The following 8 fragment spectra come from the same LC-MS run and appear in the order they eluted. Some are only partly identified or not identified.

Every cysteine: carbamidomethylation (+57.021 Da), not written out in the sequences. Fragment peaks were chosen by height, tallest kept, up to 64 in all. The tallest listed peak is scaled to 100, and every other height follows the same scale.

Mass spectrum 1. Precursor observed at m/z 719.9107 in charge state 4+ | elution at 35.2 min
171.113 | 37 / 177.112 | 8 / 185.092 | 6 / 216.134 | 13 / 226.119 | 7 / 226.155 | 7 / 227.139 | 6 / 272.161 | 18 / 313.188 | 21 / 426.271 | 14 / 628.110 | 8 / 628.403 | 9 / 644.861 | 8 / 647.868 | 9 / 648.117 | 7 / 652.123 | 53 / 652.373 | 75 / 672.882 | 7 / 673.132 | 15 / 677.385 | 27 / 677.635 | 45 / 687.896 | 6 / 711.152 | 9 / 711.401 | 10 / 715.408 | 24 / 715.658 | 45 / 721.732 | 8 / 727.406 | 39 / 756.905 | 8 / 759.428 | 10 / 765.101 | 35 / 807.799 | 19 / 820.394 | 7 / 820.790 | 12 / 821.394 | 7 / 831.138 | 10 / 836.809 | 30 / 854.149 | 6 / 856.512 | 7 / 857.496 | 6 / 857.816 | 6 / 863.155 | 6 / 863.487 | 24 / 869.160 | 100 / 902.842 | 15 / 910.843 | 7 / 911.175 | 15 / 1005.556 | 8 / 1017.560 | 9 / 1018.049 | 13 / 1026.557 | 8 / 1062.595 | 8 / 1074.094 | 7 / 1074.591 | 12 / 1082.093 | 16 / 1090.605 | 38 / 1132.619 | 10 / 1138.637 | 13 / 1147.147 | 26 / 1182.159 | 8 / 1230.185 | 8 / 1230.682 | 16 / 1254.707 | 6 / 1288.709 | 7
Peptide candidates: {"GLTPSKIGIILRDSHGVAQVRFVNGNK": 0.90}
Modified residues: none
Precursor mass error: -0.3 ppm
Residues whose order the peaks leave open: G1-L2, G8-I9, I10-D13, S14-H15, G16-V17, A18-N26
Ions assigned: y10 = 1132.62, y12 = 1288.71, y12^2+ = 644.86, y14^2+ = 756.91, y18^2+ = 1005.56, y20^2+ = 1090.61, y20^3+ = 727.41, y21^2+ = 1147.15, y21^3+ = 765.10, y22^3+ = 807.80, y23^2+ = 1254.71, y23^3+ = 836.81, y24^3+ = 869.16, y24^4+ = 652.12, y25^3+ = 902.84, y25^4+ = 677.39, b2 = 171.11, b3 = 272.16, b26^3+ = 910.84, y20-NH3^2+ = 1082.09, y21-NH3^2+ = 1138.64, precursor-H2O^4+ = 715.41, precursor-NH3^4+ = 715.66, internal-PS = 185.09, internal-SK = 216.13, internal-PSK = 313.19, internal-PSKI = 426.27, y24^4+ isotope = 652.37, y25^4+ isotope = 677.64, b26^3+ isotope = 911.18

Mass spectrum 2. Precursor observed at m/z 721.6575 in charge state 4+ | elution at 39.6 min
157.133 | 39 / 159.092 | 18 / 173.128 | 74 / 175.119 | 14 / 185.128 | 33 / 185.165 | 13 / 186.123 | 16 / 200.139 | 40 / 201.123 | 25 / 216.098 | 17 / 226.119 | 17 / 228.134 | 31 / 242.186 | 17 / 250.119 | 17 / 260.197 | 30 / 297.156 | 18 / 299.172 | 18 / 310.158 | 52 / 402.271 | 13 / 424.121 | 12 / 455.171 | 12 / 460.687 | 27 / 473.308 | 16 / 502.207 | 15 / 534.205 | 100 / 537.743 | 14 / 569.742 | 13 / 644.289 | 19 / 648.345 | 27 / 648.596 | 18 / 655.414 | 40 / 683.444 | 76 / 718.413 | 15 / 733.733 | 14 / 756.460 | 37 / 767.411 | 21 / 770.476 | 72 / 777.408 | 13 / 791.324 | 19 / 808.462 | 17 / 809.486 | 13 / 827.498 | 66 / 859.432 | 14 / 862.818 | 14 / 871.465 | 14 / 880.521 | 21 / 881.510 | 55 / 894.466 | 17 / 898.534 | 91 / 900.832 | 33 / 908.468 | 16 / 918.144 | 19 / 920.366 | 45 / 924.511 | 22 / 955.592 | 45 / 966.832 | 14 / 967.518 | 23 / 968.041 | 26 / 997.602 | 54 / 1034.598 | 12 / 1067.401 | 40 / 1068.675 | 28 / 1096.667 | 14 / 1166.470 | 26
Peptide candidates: {"LANYCVHHLKAFVYVLKATPQAVIK": 0.90}
Modified residues: only the fixed ones
Precursor mass error: +0.5 ppm
Residues whose order the peaks leave open: L1-A2, Y4-V13, Y14-V15, P20-V23, I24-K25
Ions assigned: y2 = 260.20, y6 = 655.41, y7 = 756.46, y8 = 827.50, y9 = 955.59, y10 = 1068.68, b2 = 185.13, b3 = 299.17, b13^2+ = 777.41, b15^2+ = 908.47, y2-H2O = 242.19, y8-H2O = 809.49, a2 = 157.13, internal-PQA = 297.16

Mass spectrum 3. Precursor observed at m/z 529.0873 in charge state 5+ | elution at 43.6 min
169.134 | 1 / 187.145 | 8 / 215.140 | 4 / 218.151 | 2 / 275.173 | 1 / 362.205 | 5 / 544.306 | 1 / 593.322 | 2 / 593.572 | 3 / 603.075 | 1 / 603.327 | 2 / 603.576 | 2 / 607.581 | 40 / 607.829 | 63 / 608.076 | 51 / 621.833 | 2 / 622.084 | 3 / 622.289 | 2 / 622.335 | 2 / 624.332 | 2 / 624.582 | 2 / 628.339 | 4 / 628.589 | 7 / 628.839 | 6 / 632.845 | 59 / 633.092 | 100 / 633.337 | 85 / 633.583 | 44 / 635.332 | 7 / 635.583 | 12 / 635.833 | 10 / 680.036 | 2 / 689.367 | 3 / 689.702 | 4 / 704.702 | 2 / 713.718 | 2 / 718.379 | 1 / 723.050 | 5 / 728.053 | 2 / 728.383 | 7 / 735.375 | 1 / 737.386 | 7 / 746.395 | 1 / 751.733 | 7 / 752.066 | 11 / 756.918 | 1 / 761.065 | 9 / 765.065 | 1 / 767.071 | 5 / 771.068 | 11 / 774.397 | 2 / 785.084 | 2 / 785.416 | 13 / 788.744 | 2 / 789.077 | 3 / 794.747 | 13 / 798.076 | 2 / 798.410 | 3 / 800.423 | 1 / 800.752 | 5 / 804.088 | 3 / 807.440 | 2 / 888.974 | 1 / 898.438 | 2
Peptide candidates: {"LTGGLAVRRACYGVLRYIMESGAK": 0.90}
Modified residues: only the fixed ones
Precursor mass error: +0.3 ppm
Residues whose order the peaks leave open: L1-T2, G3-R16, M19-E20, A23-K24
Ions assigned: y2 = 218.15, y3 = 275.17, y4 = 362.21, y6 = 622.29, y7 = 735.38, y8 = 898.44, b2 = 215.14, a2 = 187.15

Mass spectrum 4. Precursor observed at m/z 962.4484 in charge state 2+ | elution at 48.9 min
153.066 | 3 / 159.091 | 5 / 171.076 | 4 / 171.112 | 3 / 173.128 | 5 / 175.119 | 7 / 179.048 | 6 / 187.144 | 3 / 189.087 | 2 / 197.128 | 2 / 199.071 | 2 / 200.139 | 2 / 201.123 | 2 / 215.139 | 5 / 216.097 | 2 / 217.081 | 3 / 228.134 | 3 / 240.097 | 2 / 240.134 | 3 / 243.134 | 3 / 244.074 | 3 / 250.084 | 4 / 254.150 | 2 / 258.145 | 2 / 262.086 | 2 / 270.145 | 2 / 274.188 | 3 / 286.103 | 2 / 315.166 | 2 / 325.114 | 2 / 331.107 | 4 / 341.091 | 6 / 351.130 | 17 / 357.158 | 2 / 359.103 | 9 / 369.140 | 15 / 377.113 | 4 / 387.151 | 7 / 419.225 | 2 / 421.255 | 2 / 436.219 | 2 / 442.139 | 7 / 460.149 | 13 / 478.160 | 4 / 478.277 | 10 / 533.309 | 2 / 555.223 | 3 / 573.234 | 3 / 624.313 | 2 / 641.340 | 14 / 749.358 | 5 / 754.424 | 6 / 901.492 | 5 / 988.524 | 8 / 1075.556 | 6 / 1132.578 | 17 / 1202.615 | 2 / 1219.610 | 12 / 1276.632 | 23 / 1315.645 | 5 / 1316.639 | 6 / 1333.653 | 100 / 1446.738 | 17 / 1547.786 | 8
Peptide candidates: {"ESCTIGGSGSSFIYGFVR": 0.99}
Modified residues: only the fixed ones
Precursor mass error: -0.5 ppm
Residues whose order the peaks leave open: E1-S2
Ions assigned: y1 = 175.12, y2 = 274.19, y3 = 421.26, y4 = 478.28, y5 = 641.34, y6 = 754.42, y7 = 901.49, y8 = 988.52, y9 = 1075.56, y10 = 1132.58, y11 = 1219.61, y12 = 1276.63, y13 = 1333.65, y14 = 1446.74, y15 = 1547.79, b2 = 217.08, b3 = 377.11, b4 = 478.16, y5-NH3 = 624.31, y13-H2O = 1315.65, b2-H2O = 199.07, b3-H2O = 359.10, b4-H2O = 460.15, b5-H2O = 573.23, a2 = 189.09, internal-IG = 171.11, internal-TI-CO = 187.14, internal-TI-H2O = 197.13, internal-TI = 215.14, internal-IGG = 228.13, internal-CT-H2O = 244.07, internal-CT = 262.09, internal-IGGS = 315.17, y13-H2O isotope = 1316.64

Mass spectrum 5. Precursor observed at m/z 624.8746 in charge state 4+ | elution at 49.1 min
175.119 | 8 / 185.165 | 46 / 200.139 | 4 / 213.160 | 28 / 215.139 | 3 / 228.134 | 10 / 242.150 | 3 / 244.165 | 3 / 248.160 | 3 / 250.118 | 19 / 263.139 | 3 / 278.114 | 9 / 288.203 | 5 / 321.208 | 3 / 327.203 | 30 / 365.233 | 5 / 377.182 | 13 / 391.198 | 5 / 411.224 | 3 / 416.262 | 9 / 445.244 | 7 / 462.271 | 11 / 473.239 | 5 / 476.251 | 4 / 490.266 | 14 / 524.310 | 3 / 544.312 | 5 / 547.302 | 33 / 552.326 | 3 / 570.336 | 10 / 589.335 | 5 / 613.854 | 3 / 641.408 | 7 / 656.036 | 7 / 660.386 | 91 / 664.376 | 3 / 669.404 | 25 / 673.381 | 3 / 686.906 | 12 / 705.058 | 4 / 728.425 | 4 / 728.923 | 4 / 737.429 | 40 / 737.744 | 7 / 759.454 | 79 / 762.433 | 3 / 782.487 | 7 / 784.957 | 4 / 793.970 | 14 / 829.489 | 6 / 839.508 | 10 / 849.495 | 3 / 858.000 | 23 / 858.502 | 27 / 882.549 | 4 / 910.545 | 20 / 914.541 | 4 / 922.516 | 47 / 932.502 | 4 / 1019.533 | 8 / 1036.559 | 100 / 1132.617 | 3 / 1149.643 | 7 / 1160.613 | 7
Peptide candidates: {"VNRLSVLGAITSVQHRLKLYTK": 0.90}
Modified residues: none
Precursor mass error: -0.3 ppm
Residues whose order the peaks leave open: V1-S5, S12-K18, T21-K22
Ions assigned: y2 = 248.16, y3 = 411.22, y4 = 524.31, y11^2+ = 686.91, y12^2+ = 737.43, y13^2+ = 793.97, y14^2+ = 829.49, y15^2+ = 858.00, y16^2+ = 914.54, b5 = 570.34, b6 = 669.40, b7 = 782.49, b8 = 839.51, b9 = 910.55, y12-H2O^2+ = 728.43, y12-NH3^2+ = 728.92, y15-NH3^2+ = 849.50, b5-H2O = 552.33, a6 = 641.41, a9 = 882.55, internal-LGA = 242.15, y15^2+ isotope = 858.50
Probably co-isolated: VLNYVLMQLR, charge 2, m/z 624.86; its peaks: y1 = 175.12, b2 = 213.16, y2 = 288.20, b3 = 327.20, y3 = 416.26, b4 = 490.27, y4 = 547.30, b5 = 589.34, y5 = 660.39, y6 = 759.45, y7 = 922.52, y8 = 1036.56, y9 = 1149.64

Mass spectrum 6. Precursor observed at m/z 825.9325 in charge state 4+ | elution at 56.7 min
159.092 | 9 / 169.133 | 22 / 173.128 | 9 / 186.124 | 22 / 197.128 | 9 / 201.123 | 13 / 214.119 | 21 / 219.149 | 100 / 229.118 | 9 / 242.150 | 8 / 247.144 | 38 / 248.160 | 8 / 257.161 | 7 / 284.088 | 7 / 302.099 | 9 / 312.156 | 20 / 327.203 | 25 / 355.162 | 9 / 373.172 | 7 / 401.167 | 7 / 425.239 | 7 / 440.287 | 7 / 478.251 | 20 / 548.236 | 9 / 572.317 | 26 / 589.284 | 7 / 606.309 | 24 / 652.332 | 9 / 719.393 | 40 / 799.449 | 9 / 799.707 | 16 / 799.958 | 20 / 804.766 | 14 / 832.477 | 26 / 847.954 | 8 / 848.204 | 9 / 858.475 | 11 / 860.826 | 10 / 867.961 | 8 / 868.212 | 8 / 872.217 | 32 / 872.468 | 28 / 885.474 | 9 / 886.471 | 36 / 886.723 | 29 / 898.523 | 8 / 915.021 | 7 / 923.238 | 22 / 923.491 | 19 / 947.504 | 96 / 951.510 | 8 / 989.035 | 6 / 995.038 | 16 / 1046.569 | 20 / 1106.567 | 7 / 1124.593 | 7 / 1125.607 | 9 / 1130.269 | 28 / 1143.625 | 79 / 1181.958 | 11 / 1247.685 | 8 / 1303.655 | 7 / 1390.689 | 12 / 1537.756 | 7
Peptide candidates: {"FVEGDVTYAEKAKIVIFSCPVDIIQTETK": 0.99}
Modified residues: only the fixed ones
Precursor mass error: +0.3 ppm
Residues whose order the peaks leave open: F1-V2, E3-D5, T7-I16, T26-E27, T28-K29
Ions assigned: y2 = 248.16, y4 = 478.25, y5 = 606.31, y6 = 719.39, y7 = 832.48, y8 = 947.50, y9 = 1046.57, y10 = 1143.63, y10^2+ = 572.32, y11 = 1303.66, y11^2+ = 652.33, y12 = 1390.69, y13 = 1537.76, y23^3+ = 885.47, b2 = 247.14, b5 = 548.24, y5-NH3 = 589.28, y10-H2O = 1125.61, y16-NH3^2+ = 923.49, a2 = 219.15, internal-PV-CO = 169.13, internal-VT-CO = 173.13, internal-PV = 197.13, internal-VT = 201.12, internal-VE = 229.12, internal-IQ = 242.15, internal-EGD-H2O = 284.09, internal-EGD = 302.10, internal-PVD = 312.16, internal-GDVT = 373.17, internal-VEGD = 401.17, internal-PVDI = 425.24

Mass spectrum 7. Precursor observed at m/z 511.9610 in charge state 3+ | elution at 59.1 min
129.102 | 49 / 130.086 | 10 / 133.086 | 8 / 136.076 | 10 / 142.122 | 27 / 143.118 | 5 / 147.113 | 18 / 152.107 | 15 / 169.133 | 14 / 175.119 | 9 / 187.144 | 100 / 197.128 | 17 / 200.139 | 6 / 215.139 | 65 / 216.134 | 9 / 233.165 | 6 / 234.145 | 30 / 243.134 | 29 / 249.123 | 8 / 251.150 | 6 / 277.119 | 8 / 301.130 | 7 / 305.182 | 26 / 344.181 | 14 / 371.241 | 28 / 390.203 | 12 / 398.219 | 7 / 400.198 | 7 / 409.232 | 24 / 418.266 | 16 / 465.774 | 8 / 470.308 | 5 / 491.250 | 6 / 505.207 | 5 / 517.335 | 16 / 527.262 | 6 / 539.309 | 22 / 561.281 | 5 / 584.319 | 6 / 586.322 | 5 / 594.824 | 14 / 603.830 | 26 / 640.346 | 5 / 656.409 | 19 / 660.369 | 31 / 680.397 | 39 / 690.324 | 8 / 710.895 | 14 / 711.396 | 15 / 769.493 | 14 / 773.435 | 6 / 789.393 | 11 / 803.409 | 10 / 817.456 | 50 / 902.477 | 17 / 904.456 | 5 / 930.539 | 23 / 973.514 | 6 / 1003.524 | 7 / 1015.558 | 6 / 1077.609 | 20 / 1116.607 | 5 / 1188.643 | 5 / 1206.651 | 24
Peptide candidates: {"LTIEFLHYVIASK": 0.99}
Modified residues: none
Precursor mass error: +0.6 ppm
Residues whose order the peaks leave open: none
Ions assigned: y1 = 147.11, y2 = 234.15, y3 = 305.18, y4 = 418.27, y5 = 517.34, y6 = 680.40, y7 = 817.46, y7^2+ = 409.23, y8 = 930.54, y8^2+ = 465.77, y9 = 1077.61, y9^2+ = 539.31, y10 = 1206.65, y10^2+ = 603.83, y11^2+ = 660.37, y12^2+ = 710.90, b2 = 215.14, b9 = 1116.61, y1-H2O = 129.10, y1-NH3 = 130.09, y2-H2O = 216.13, y10-H2O = 1188.64, y10-H2O^2+ = 594.82, b2-H2O = 197.13, b5-H2O = 586.32, a2 = 187.14, internal-IE = 243.13, internal-EF-CO = 249.12, internal-LH = 251.15, internal-EF = 277.12, internal-HY = 301.13, internal-TIE = 344.18, internal-IEF = 390.20, internal-FLH = 398.22, internal-HYV = 400.20, internal-TIEF = 491.25, internal-EFLH = 527.26, internal-FLHY = 561.28, imm Y = 136.08, y12^2+ isotope = 711.40

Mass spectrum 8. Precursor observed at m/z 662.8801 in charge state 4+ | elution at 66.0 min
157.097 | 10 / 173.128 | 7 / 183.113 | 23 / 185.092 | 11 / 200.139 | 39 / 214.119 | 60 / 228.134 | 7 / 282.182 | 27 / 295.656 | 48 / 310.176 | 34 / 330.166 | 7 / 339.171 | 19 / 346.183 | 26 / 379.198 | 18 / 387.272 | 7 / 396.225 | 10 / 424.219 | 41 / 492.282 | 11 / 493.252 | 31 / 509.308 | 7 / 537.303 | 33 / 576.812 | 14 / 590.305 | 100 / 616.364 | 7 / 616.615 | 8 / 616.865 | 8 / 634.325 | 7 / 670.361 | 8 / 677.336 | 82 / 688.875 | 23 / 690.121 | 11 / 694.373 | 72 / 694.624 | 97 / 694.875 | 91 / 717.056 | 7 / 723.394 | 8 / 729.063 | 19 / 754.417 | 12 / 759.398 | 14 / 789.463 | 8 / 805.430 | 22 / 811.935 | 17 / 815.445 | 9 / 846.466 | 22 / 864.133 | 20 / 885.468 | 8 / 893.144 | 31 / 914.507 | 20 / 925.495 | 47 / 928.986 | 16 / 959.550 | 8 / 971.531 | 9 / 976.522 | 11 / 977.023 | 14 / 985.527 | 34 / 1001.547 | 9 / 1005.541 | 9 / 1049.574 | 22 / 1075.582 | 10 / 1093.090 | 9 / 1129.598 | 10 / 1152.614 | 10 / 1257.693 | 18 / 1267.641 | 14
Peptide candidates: {"DAPPAPTKSLSGIVKQVLSGDTVVIR": 0.60}
Ions assigned: y3 = 387.27, y8 = 846.47, y9 = 959.55, y24^4+ = 616.36, b9-H2O^2+ = 424.22, b15-NH3^2+ = 723.39, y24^4+ isotope = 616.62, y24^4+ 2nd isotope = 616.87

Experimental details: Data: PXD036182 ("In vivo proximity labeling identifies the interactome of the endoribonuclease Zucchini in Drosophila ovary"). The sample was sourced from Drosophila melanogaster. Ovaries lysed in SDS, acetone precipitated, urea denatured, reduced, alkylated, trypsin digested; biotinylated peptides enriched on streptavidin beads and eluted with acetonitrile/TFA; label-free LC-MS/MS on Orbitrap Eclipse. Sample details: material: ovary; genotype: transgenic Zucchini-TurboID; treatment: bait: Zucchini-TurboID; extract: streptavidin-enriched biotinylated peptides. Digestion: trypsin. The instrument in this experiment was Orbitrap Eclipse; ions were fragmented by HCD.